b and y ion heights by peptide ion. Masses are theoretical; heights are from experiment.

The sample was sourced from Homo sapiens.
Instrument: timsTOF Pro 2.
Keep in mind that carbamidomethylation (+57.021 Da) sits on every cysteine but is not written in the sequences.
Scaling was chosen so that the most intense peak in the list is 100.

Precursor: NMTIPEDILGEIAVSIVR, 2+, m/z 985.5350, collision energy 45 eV
- (246.091) 67 "b2"
- (274.187) 45 "y2"
- (347.138) 100 "b3"
- (460.222) 55 "b4"
- (474.303) 77 "y4"
- (573.372) 53 "y5"
- (644.409) 47 "y6"
- (757.493) 23 "y7"
- (886.536) 29 "y8"
- (943.557) 8 "y9"
- (1027.513) 50 "b9"
- (1056.641) 44 "y10"
- (1169.725) 50 "y11"
- (1284.752) 41 "y12"
- (1326.661) 15 "b12"
- (1496.766) 38 "b14"
- (1510.848) 57 "y14"
- (1623.932) 17 "y15"

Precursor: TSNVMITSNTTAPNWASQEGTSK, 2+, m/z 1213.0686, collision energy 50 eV
- (392.214) 72 "y4"
- (402.198) 87 "b4"
- (533.239) 69 "b5"
- (646.323) 68 "b6"
- (649.315) 42 "y6"
- (834.403) 72 "b8"
- (948.445) 90 "b9"
- (993.464) 71 "y9"
- (1204.559) 100 "y11"
- (1221.578) 9 "b12"
- (1275.596) 51 "y12"

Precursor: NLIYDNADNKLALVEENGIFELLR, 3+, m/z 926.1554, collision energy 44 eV
- (228.134) 44 "b2"
- (341.218) 100 "b3"
- (504.282) 46 "b4"
- (530.330) 53 "y4"
- (637.822) 58 "b11 2+"
- (673.341) 76 "b12 2+"
- (677.398) 67 "y5"
- (716.396) 50 "y12 2+"
- (790.482) 59 "y6"
- (808.456) 44 "y14 2+"
- (847.504) 44 "y7"
- (908.460) 58 "b16 2+"
- (961.547) 66 "y8"
- (987.039) 70 "y17 2+"
- (1050.534) 47 "b19 2+"
- (1079.579) 58 "y19 2+"
- (1090.589) 16 "y9"
- (1137.092) 35 "y20 2+"
- (1161.553) 32 "b10"
- (1188.589) 64 "b21 2+"
- (1218.624) 77 "y21 2+"
- (1219.632) 53 "y10"
- (1274.638) 44 "b11"
- (1275.166) 60 "y22 2+"
- (1318.700) 48 "y11"
- (1331.708) 15 "y23 2+"
- (1458.759) 35 "b13"
- (1502.821) 37 "y13"

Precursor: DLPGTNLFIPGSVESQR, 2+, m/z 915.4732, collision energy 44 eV
- (229.118) 44 "b2"
- (303.178) 85 "y2"
- (326.171) 63 "b3"
- (383.193) 68 "b4"
- (598.283) 54 "b6"
- (705.353) 70 "y6"
- (711.367) 40 "b7"
- (858.436) 57 "b8"
- (859.427) 100 "y8"
- (971.520) 47 "b9"
- (1119.579) 87 "y10"
- (1447.754) 43 "y13"
- (1601.828) 63 "y15"

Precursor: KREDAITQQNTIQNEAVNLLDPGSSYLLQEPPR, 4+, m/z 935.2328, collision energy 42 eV
- (369.224) 94 "y3"
- (498.267) 67 "y4"
- (535.783) 33 "b9 2+"
- (600.310) 23 "b5"
- (626.326) 33 "y5"
- (643.328) 54 "b11 2+"
- (672.351) 100 "y12 2+"
- (739.410) 34 "y6"
- (763.900) 4 "b13 2+"
- (852.494) 17 "y7"
- (885.442) 19 "b15 2+"
- (920.961) 36 "b16 2+"
- (942.500) 35 "b8"
- (970.495) 27 "b17 2+"
- (1015.557) 30 "y8"
- (1027.517) 36 "b18 2+"
- (1070.559) 10 "b9"
- (1084.059) 24 "b19 2+"
- (1140.601) 21 "b20 2+"
- (1189.621) 31 "y10"
- (1198.114) 33 "b21 2+"
- (1318.667) 57 "b24 2+"
- (1343.695) 19 "y12"
- (1443.715) 39 "b26 2+"
- (1500.257) 31 "b27 2+"
- (1526.792) 23 "b13"

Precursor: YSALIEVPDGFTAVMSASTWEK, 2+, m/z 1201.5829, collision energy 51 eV
- (435.224) 44 "b4"
- (462.235) 46 "y3"
- (548.308) 50 "b5"
- (563.282) 50 "y4"
- (677.350) 44 "b6"
- (776.419) 100 "b7"
- (808.384) 43 "y7"
- (873.472) 40 "b8"
- (939.424) 46 "y8"
- (1038.492) 27 "y9"
- (1109.530) 36 "y10"
- (1192.589) 23 "b11"
- (1210.577) 29 "y11"
- (1463.742) 28 "b14"
- (1626.747) 32 "y15"

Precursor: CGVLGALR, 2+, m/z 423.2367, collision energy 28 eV
- (218.059) 12 "b2"
- (317.128) 39 "b3"
- (359.240) 33 "y3"
- (416.262) 100 "y4"
- (430.212) 22 "b4"
- (487.233) 43 "b5"
- (529.346) 69 "y5"
- (628.414) 41 "y6"
- (685.436) 87 "y7"

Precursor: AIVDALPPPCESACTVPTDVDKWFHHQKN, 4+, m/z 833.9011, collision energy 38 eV
- (284.197) 34 "b3"
- (399.224) 75 "b4"
- (470.261) 33 "b5"
- (526.273) 27 "y4"
- (562.791) 18 "y8 2+"
- (583.345) 100 "b6"
- (663.332) 36 "y5"
- (669.839) 63 "y10 2+"
- (680.398) 26 "b7"
- (727.352) 29 "y11 2+"
- (777.451) 40 "b8"
- (777.876) 52 "y12 2+"
- (810.401) 23 "y6"
- (826.402) 38 "y13 2+"
- (874.503) 27 "b9"
- (875.937) 34 "y14 2+"
- (926.460) 41 "y15 2+"
- (996.480) 19 "y7"
- (1006.476) 51 "y16 2+"
- (1034.534) 33 "b10"
- (1041.994) 47 "y17 2+"
- (1085.510) 46 "y18 2+"
- (1278.573) 56 "y21 2+"
- (1327.100) 42 "y22 2+"
- (1338.670) 20 "y10"
- (1375.626) 36 "y23 2+"

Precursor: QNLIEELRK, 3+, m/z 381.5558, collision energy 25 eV
- (303.214) 31 "y2"
- (337.695) 54 "y5 2+"
- (356.193) 32 "b3"
- (416.298) 33 "y3"
- (498.777) 43 "b8 2+"
- (545.341) 48 "y4"
- (674.383) 100 "y5"
- (787.467) 27 "y6"

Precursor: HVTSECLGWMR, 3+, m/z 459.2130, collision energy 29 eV
- (237.135) 24 "b2"
- (306.159) 11 "y2"
- (338.182) 12 "b3"
- (425.214) 14 "b4"
- (492.239) 29 "y3"
- (549.260) 100 "y4"
- (554.257) 16 "b5"
- (662.344) 38 "y5"
- (714.288) 11 "b6"
- (822.375) 11 "y6"
- (884.393) 5 "b8"

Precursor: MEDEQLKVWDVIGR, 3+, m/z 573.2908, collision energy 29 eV
- (261.090) 59 "b2"
- (345.224) 54 "y3"
- (376.117) 86 "b3"
- (444.293) 63 "y4"
- (486.785) 100 "y8 2+"
- (505.160) 43 "b4"
- (559.320) 72 "y5"
- (607.356) 70 "y10 2+"
- (633.218) 35 "b5"
- (637.790) 57 "b10 2+"
- (671.878) 60 "y11 2+"
- (729.391) 58 "y12 2+"
- (745.399) 43 "y6"
- (793.912) 27 "y13 2+"
- (844.468) 40 "y7"
- (972.562) 41 "y8"
- (973.466) 55 "b8"
- (1085.647) 38 "y9"
- (1274.572) 25 "b10"